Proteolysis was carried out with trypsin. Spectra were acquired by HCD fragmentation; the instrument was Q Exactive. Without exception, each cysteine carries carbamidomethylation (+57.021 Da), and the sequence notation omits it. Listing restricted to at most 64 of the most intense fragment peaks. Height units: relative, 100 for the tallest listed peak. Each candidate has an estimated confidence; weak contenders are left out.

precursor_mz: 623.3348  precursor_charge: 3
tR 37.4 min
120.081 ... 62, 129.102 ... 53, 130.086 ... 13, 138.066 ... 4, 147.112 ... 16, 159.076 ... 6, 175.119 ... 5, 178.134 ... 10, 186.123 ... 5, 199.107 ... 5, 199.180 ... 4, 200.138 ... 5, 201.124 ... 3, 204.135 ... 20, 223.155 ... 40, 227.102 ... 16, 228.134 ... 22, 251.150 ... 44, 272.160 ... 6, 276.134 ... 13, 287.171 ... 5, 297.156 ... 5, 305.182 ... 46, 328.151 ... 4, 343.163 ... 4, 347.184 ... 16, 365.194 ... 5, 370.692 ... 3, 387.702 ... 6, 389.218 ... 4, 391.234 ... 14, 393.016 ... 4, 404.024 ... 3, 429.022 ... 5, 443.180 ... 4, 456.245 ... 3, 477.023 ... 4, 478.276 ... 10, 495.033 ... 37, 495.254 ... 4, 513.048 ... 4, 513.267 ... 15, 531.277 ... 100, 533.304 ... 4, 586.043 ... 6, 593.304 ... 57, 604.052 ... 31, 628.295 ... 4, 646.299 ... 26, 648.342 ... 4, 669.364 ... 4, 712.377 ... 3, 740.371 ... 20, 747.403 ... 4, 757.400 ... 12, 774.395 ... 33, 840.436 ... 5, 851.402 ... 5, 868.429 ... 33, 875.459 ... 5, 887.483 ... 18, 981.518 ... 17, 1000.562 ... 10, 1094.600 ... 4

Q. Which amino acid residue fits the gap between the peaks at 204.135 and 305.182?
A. A gap of 101.047 fits threonine (T), residue mass 101.048.

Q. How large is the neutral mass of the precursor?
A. 1866.983 Da [(m/z − 1.00728) × 3].

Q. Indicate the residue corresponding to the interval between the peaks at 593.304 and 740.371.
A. Observed 147.067, residue mass 147.068, matched to phenylalanine (F).

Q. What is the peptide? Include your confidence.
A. HLNLDFQLIKDPETGK
Probability correct: 99%
Other candidates: none in contention

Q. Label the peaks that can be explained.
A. 147.112 = y1 | 204.135 = y2 | 305.182 = y3 | 531.277 = y5 | 646.299 = y6 | 774.395 = y7 | 387.702 = y7^2 | 887.483 = y8 | 1000.562 = y9 | 251.150 = b2 | 365.194 = b3 | 478.276 = b4 | 593.304 = b5 | 297.156 = b5^2 | 740.371 = b6 | 370.692 = b6^2 | 868.429 = b7 | 981.518 = b8 | 1094.600 = b9 | 669.364 = b11^2 | 129.102 = y1-18 | 130.086 = y1-17 | 186.123 = y2-18 | 287.171 = y3-18 | 513.267 = y5-18 | 628.295 = y6-18 | 347.184 = b3-18 | 851.402 = b7-17 | 223.155 = a2 | 712.377 = a6 | 840.436 = a7 | 159.076 = int. TG | 199.107 = int. PE-28 | 200.138 = int. LN-28 | 227.102 = int. PE | 228.134 = int. LN | 276.134 = int. FQ | 328.151 = int. PET | 343.163 = int. NLD | 389.218 = int. FQL | 443.180 = int. DPET | 456.245 = int. LNLD | 120.081 = Imm-F